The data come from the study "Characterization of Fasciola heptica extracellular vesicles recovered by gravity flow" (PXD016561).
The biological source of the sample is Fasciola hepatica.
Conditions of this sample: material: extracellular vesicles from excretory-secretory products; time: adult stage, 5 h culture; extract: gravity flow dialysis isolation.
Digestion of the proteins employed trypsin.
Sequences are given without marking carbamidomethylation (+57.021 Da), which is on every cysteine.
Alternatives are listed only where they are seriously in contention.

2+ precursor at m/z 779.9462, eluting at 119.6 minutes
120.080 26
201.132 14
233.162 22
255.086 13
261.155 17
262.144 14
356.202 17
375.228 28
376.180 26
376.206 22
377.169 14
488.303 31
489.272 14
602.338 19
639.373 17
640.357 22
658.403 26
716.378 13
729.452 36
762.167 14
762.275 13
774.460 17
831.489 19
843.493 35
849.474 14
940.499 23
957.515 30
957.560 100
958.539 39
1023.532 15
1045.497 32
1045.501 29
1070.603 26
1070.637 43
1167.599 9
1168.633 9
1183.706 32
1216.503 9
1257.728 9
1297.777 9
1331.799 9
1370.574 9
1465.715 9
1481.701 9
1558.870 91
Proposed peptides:
1. IDFLINNAGLLLDK | confident, 99%
Mods: none
Monoisotopic mass: 1557.8766 Da
Precursor mass error: +0.8 ppm
Matched intensity: 33%
Protein: Retinol dehydrogenase 12 (D915_004361, A0A2H1CF89)
Position in protein: 124-137
Protein's organism: Fasciola hepatica
Precursor neutral mass: 1557.878 Da
Stretches of unproven order: I1-F3, I5-N6, G9-L10, D13-K14
Peak identities:
120.080: immonium F
262.144: y2
375.228: y3
376.180: b3
488.303: y4
489.272: b4
658.403: y6
729.452: y7
843.493: y8
940.499: b9-18
1070.637: y10
1183.706: y11
1297.777: b12